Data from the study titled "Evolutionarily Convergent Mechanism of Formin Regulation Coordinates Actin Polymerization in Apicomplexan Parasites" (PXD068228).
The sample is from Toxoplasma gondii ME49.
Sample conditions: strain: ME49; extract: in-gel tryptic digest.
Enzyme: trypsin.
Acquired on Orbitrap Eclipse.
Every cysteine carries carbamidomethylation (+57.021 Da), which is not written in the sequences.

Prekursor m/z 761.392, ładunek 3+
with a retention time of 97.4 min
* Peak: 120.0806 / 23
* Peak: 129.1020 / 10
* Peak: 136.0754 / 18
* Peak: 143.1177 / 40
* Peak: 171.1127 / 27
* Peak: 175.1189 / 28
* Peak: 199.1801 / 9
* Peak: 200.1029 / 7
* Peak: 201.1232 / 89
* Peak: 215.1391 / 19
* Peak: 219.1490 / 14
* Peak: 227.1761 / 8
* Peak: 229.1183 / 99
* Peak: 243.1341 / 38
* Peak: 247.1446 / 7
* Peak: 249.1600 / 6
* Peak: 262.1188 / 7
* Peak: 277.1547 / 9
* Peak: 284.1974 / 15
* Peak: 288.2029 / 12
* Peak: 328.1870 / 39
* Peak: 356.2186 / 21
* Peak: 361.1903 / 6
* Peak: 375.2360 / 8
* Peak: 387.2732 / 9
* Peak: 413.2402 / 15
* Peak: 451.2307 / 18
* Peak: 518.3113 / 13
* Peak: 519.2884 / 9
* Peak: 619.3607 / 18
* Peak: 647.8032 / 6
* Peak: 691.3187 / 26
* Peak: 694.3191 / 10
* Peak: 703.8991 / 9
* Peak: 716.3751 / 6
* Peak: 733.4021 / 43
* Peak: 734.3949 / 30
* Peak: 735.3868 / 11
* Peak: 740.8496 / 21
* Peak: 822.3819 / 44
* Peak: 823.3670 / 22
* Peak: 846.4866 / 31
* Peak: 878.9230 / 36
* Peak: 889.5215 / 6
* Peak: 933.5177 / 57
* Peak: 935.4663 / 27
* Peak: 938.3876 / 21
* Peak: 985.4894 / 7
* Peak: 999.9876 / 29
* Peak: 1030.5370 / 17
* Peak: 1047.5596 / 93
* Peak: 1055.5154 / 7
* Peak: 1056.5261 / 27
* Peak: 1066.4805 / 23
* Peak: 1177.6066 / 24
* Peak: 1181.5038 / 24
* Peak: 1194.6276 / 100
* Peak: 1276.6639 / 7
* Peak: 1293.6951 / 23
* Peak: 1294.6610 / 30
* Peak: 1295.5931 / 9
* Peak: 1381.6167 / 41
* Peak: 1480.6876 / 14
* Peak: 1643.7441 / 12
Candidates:
1. AVIEIIYVSLDKDEQDFER	high, 99%
Intensity explained: 38% | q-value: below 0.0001
What each peak is: 175.1189 is y1, 451.2307 is y3, 694.3191 is y5, 823.3670 is y6, 938.3876 is y7, 1066.4805 is y8, 1181.5038 is y9, 647.8032 is y10++, 1381.6167 is y11, 691.3187 is y11++, 1480.6876 is y12, 740.8496 is y12++, 1643.7441 is y13, 822.3819 is y13++, 878.9230 is y14++, 935.4663 is y15++, 999.9876 is y16++, 1056.5261 is y17++, 171.1127 is b2, 284.1974 is b3, 413.2402 is b4, 143.1177 is a2, 356.2186 is internal IEI, 120.0806 is imm. F, 136.0754 is imm. Y